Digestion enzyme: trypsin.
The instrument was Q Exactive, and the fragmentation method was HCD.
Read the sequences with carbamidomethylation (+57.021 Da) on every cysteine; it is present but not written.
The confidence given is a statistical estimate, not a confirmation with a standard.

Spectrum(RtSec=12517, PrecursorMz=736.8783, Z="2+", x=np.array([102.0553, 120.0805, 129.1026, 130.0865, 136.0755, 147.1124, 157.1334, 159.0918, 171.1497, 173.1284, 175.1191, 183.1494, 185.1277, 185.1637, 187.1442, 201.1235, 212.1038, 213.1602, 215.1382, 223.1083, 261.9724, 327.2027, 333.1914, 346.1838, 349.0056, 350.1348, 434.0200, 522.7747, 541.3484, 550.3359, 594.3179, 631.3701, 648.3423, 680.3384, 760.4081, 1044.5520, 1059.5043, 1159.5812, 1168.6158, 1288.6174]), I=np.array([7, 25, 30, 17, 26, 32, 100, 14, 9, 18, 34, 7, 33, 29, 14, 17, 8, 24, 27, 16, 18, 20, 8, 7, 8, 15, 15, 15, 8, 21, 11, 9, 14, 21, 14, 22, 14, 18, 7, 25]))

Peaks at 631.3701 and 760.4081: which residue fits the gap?
Taking the difference yields 129.0380, in agreement with glutamate (E), residue mass 129.0426.

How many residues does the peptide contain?
13 residues.

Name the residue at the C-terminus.
The residue is lysine (K).

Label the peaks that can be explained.
147.1124  y1 +K
631.3701  y5
760.4081  y6 +E
1044.5520  y9 +GNL
522.7747  y9^2
1159.5812  y10 +D
1288.6174  y11 +E
185.1277  b2 +AI
129.1026  y1-18
130.0865  y1-17
157.1334  a2
102.0553  imm E

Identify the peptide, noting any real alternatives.
AIEDGNLEELELK, probability 99%

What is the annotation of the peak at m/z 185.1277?
Ion: b2. m/z: 185.1277. Corresponds to the first 2 residues (AI), charge 1+.